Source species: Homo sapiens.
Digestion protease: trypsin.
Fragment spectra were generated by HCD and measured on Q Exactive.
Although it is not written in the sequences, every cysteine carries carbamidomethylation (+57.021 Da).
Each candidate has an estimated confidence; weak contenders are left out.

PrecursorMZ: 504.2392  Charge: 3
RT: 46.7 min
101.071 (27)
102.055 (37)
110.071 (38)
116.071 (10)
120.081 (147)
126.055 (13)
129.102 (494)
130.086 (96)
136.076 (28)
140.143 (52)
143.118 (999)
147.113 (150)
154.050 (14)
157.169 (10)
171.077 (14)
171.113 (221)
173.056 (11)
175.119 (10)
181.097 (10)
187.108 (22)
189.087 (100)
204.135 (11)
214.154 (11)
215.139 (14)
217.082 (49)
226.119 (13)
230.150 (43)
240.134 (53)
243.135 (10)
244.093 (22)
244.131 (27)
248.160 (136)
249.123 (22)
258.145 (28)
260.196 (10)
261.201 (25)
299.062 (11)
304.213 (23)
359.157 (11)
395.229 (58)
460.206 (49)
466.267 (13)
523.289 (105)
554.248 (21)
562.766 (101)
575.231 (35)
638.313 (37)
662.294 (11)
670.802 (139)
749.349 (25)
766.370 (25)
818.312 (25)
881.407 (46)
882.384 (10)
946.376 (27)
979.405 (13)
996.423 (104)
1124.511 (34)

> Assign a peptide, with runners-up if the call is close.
{"AVSEKDDQDGAFTK": 0.99}

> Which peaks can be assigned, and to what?
101.071  imm. Q
102.055  imm. E
116.071  y2-NH3++
120.081  imm. F
129.102  y1-H2O
130.086  y1-NH3
143.118  a2
147.113  y1
171.113  b2
173.056  int(DG)
187.108  int(VS)
189.087  int(SE-CO)
217.082  int(SE)
230.150  a3
240.134  b3-H2O
244.093  int(DQ)
244.131  int(KD)
248.160  y2
249.123  int(FT)
258.145  b3
359.157  int(KDD)
395.229  y3
460.206  int(SEKD)
466.267  y4
523.289  y5
554.248  y10-NH3++
562.766  y10++
638.313  y6
662.294  y12-NH3++
670.802  y12++
749.349  y7-NH3
766.370  y7
881.407  y8
979.405  y9-NH3
996.423  y9
1124.511  y10

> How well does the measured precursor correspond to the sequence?
Theoretical m/z 504.2388; mass error +0.7 ppm.

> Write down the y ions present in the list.
y1, y2, y3, y4, y5, y6, y7, y8, y9, y10 and y12.

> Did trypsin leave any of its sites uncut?
Yes; the enzyme missed 1, after K5.

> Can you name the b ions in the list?
b2 and b3.